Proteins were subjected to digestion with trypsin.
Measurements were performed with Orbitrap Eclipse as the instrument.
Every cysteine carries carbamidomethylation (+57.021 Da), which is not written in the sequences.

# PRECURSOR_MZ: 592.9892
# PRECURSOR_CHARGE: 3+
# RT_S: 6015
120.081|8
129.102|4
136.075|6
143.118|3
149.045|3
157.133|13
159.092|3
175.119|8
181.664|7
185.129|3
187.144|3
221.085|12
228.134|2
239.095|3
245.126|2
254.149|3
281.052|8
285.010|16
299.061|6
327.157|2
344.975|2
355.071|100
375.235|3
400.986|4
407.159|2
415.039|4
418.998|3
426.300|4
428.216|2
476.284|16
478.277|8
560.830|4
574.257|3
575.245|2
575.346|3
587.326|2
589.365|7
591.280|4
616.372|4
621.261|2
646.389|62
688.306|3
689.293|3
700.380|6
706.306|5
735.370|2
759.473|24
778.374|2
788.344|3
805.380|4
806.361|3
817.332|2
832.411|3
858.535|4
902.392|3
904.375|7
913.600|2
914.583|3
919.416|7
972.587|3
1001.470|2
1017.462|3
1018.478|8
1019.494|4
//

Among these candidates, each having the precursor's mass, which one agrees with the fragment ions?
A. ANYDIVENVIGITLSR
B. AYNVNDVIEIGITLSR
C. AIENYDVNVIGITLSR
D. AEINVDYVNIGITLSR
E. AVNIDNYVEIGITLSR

The peptide is AIENYDVNVIGITLSR (C). Matching b and y ions: 11 for A, 7 for B, 15 for C, 10 for D and 7 for E.

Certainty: 99%
Peak annotations:
136.075	imm(Y)
157.133	a2
175.119	y1
185.129	b2
245.126	y2-17
375.235	y3
407.159	ENY internal
428.216	b4
476.284	y4
478.277	y9-17(2+)
574.257	b5-17
589.365	y5
591.280	b5
646.389	y6
706.306	b6
759.473	y7
788.344	b7-17
805.380	b7
858.535	y8
902.392	b8-17
919.416	b8
972.587	y9
1001.470	b9-17
1018.478	b9